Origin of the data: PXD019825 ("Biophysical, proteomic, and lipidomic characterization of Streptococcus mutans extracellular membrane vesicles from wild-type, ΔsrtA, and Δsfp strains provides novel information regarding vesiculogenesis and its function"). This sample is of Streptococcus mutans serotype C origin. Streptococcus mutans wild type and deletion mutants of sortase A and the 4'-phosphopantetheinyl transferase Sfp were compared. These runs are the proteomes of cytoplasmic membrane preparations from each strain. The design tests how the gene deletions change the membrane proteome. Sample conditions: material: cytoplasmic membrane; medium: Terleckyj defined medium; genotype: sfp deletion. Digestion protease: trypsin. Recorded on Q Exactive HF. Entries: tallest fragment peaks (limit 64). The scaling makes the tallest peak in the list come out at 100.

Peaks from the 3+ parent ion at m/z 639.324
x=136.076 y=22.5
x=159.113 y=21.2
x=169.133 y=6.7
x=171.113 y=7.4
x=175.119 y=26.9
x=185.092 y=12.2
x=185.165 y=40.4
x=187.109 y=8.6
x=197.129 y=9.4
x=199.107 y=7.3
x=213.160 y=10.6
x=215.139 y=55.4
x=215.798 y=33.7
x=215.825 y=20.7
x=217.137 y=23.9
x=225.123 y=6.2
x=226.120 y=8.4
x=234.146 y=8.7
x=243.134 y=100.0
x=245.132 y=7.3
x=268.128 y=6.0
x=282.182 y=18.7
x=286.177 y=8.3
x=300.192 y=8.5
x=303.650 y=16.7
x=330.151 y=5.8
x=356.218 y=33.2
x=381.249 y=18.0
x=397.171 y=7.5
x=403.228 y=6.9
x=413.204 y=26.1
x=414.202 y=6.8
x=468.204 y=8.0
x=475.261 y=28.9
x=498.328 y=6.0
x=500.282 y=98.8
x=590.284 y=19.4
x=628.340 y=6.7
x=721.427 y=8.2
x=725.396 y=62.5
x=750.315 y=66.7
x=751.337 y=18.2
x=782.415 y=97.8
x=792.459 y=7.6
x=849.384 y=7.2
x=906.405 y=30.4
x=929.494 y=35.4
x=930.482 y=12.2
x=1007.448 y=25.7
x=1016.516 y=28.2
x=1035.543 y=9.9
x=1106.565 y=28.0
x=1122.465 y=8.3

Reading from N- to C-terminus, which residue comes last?
That is arginine (R).

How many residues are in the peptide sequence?
The peptide is 17 residues long.

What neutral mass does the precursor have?
Result 1914.950 Da; calc: (m/z − 1.00728) × 3.

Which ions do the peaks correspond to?
175.119 is y1 +R, 403.228 is y3 +VE, 500.282 is y4 +P, 628.340 is y5 +Q, 725.396 is y6 +P, 782.415 is y7 +G, 1016.516 is y9 +SF, 243.134 is b2 +IE, 356.218 is b3 +I, 225.123 is b2-18, 215.139 is a2, 169.133 is internal-PV-28, 171.113 is internal-PT-28, 197.129 is internal-PV, 199.107 is internal-PT, 217.137 is internal-IM-28, 226.120 is internal-PQ, 245.132 is internal-IM, 330.151 is internal-MPT

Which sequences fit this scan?
IEIMPTSQSFGPQPVER 0.99

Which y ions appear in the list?
y1, y3, y4, y5, y6, y7 and y9.

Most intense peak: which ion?
The ion b2 gives the peak at m/z 243.134; it corresponds to the first 2 residues (IE), charge 1+.